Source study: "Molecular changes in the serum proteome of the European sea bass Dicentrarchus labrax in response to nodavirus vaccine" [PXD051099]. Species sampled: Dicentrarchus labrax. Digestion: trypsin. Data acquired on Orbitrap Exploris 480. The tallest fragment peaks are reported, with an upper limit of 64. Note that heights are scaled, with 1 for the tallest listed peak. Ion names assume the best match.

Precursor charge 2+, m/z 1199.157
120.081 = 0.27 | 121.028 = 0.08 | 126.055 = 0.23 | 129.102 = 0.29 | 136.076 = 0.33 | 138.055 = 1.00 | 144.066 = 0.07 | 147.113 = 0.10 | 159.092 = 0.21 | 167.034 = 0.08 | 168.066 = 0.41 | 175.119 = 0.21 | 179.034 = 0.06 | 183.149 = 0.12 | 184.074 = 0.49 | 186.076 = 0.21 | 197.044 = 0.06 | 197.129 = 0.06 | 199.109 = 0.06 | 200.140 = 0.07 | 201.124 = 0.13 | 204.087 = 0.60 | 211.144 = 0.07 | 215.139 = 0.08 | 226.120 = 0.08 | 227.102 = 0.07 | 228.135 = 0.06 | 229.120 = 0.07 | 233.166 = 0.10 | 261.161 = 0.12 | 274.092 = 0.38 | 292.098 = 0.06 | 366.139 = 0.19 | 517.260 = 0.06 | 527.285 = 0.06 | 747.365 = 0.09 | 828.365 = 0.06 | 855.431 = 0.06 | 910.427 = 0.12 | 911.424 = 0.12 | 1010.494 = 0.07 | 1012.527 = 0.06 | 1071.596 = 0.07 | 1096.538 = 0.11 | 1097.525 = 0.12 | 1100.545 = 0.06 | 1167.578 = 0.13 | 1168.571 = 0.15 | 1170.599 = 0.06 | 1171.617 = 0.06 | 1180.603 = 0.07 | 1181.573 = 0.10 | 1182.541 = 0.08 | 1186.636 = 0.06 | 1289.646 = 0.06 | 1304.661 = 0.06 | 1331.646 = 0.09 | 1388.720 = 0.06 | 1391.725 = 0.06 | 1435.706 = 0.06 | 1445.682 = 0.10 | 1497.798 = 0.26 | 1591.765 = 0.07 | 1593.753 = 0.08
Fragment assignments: y1 +K at 147.113; y9 at 855.431; y15 at 1497.798; b2 +FI at 261.161; y1-H2O at 129.102; y2-H2O at 200.140; y2-NH3 at 201.124; a2 at 233.166; imm. F at 120.081
Match: FIIPTASGLPLTFALSGTFTSGAK (uncertain)
Neutral mass: 2396.299 Da